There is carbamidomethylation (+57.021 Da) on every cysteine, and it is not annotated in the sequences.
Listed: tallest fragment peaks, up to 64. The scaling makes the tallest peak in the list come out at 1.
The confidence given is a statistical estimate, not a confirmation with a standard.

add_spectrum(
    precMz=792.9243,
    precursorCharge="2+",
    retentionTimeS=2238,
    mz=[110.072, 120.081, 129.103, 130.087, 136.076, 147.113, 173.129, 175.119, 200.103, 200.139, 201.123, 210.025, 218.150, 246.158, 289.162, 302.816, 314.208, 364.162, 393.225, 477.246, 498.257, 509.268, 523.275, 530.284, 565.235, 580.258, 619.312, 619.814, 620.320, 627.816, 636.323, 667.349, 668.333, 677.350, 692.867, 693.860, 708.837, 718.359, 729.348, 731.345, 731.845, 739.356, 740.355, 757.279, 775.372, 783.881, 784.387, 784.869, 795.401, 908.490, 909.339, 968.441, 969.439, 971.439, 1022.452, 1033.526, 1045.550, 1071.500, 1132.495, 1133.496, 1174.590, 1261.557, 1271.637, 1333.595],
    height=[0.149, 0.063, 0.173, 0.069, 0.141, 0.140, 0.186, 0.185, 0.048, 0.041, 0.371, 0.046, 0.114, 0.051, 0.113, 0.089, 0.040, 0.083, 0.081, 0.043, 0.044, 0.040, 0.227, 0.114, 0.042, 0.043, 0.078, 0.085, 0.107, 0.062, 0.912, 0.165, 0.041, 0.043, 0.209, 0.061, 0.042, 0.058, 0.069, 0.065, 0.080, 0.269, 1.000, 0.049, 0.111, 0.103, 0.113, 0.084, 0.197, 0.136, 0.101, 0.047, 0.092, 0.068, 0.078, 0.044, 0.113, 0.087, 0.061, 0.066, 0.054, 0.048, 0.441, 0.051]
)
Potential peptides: {"SLLPEHIQHHFAR": "99%"}
Chemical formula: C72H109N23O18; Precursor error: +1.2 ppm; Matched intensity: 47%; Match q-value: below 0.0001; Protein match: Mitochondrial intermediate peptidase (Mipep, A6H611); Location: 230-242; Taxon: Mus musculus
Fragment matches: immonium H = 110.072, immonium F = 120.081, a2 = 173.129, y1 = 175.119, b2 = 201.123, y2 = 246.158, b3 = 314.208, int PEH = 364.162, y3 = 393.225, int LPEH = 477.246, y8 2+ = 523.275, y4 = 530.284, y10-NH3 2+ = 627.816, y10 2+ = 636.323, y5 = 667.349, y11 2+ = 692.867, y6 = 795.401, y7 = 908.490, y8 = 1045.550, y9 = 1174.590, y10 = 1271.637

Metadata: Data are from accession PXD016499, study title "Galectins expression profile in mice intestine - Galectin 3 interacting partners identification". The origin of the sample is Mus musculus. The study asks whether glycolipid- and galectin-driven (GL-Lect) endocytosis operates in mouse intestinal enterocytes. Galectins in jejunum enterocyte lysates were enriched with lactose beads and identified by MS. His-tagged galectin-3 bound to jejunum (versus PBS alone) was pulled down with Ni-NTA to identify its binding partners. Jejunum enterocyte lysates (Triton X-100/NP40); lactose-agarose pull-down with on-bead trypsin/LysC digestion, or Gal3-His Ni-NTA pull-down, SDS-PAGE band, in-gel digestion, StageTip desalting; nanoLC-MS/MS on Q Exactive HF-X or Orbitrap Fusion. Sample conditions: strain: C57BL/6; material: jejunum enterocytes. For digestion, trypsin was used. Fragmentation technique: HCD.